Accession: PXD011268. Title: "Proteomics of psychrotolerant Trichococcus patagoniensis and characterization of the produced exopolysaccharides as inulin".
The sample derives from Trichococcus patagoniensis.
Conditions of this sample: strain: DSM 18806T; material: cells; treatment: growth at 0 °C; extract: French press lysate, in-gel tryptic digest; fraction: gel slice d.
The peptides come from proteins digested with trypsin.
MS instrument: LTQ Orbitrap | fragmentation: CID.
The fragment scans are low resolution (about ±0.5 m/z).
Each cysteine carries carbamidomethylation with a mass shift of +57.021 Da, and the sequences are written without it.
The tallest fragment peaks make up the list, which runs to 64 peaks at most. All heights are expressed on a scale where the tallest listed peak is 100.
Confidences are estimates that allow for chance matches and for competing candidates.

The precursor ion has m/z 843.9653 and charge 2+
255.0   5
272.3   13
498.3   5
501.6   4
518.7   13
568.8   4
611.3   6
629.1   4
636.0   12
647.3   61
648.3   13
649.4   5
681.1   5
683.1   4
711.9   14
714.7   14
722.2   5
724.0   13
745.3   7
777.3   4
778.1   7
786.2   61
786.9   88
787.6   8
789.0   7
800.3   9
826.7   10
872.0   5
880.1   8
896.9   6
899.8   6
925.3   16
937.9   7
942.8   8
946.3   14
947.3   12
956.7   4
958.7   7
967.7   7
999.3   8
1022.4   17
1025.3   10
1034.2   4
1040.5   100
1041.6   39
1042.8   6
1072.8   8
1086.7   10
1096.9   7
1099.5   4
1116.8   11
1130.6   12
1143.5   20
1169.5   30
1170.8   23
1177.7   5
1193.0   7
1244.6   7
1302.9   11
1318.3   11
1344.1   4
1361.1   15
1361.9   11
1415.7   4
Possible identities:
- DRLWGIIADEPVFR - probable
Elemental formula: C78H119N21O21; Calculated monoisotopic mass: 1685.8889 Da; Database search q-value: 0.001; Taxon: Trichococcus patagoniensis
Peak identities:
647.3	y5
946.3	y8
1116.8	y10
1302.9	y11
1415.7	y12
786.2	y13^2
272.3	b2
925.3	b8
1040.5	b9
1169.5	b10
745.3	y6-NH3
1099.5	y10-NH3
255.0	b2-NH3
611.3	b5-NH3
1022.4	b9-H2O
648.3	y5 isotope
1041.6	b9 isotope